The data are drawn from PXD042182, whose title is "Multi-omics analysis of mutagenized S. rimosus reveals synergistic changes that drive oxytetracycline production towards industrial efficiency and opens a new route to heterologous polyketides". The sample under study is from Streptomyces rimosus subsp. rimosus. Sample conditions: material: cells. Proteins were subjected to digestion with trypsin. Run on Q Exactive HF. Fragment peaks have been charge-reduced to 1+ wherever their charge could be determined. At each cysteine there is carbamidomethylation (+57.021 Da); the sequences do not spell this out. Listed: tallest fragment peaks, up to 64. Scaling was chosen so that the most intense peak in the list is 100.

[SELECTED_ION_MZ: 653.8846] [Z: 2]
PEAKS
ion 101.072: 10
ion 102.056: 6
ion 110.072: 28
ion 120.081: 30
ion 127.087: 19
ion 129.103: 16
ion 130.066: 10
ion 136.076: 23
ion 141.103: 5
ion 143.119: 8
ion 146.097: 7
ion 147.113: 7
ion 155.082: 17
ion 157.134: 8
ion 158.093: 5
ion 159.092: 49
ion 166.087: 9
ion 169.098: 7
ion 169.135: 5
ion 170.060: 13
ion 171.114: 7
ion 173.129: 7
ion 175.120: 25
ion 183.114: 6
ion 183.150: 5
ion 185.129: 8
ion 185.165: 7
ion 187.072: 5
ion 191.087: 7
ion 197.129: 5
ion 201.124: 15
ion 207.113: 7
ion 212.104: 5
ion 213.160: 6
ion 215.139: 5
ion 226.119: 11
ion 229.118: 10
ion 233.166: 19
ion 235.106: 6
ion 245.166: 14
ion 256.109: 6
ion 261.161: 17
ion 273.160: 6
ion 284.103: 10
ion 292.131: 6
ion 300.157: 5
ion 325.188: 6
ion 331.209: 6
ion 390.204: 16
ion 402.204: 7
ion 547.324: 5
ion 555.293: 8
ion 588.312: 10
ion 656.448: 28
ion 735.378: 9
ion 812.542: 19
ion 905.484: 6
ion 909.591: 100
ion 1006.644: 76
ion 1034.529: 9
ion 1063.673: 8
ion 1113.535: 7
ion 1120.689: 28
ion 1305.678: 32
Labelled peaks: 909.59: y9, 1006.64: y10, 159.09: imm(W), 656.45: y6, 1120.69: y12, 175.12: y1, 812.54: y8, 1063.67: y11, 212.10: int GGP, 158.09: y1-NH3
Top candidate: WGGPPGVGLLVVR
ID confidence: 0.99
Modifications: none | Monoisotopic mass: 1305.7557 Da | Precursor mass error: -0.8 ppm | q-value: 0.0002 | Organism: Streptomyces rimosus | Stretches of unproven order: G6-V7, G8-V12